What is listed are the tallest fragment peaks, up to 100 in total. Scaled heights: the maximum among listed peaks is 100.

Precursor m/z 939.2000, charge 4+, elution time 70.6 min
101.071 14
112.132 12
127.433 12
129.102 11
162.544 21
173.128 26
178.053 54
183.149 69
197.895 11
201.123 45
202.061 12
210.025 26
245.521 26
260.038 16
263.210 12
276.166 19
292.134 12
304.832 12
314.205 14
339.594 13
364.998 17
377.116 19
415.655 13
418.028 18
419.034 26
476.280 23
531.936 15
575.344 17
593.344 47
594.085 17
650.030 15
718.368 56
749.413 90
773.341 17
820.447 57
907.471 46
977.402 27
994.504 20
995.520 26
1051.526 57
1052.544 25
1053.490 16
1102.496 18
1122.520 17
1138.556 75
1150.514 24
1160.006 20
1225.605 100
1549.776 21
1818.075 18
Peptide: TVLC[+57.0215]GTC[+57.0215]GQPADKASASGSGAQVGGPISSGSSASSVTVTR picked at isotope +1
Posterior probability: 90%
Could also be: n/a
Mods: carbamidomethylation on C4 and carbamidomethylation on C7 | Formula: C150H254N48O60S2 | Calculated mass: 3751.7741 Da | Share of listed intensity explained: 55% | Bond coverage: 15 of 39 | Protein match: Prelamin-A/C (LMNA, P02545) | Taxon: Homo sapiens | Order not fixed by the main ion series: T1-V2, C4-Q9, P10-V23, P26-I27, T37-V38, T39-R40
Explained peaks: Imm-Q 101.071; a2 173.128; b2 201.123; y2 276.166; b3 314.205; y4 476.280; y5 575.344; y15^2+ 718.368; y7 749.413; y8 820.447; y9 907.471; b9 977.402; y10 994.504; y11 1051.526; b23^2+ 1102.496; b24-17^2+ 1122.520; y12 1138.556; b25-18^2+ 1150.514; y13 1225.605; y17 1549.776

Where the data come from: The sample originates from Homo sapiens. Recorded for this sample: material: UPS1 protein standard spike-in; dose: 600 fmol UPS1; method: Q Exactive shotgun LC-MS/MS. Digestion was done with trypsin. The data were collected using HCD fragmentation.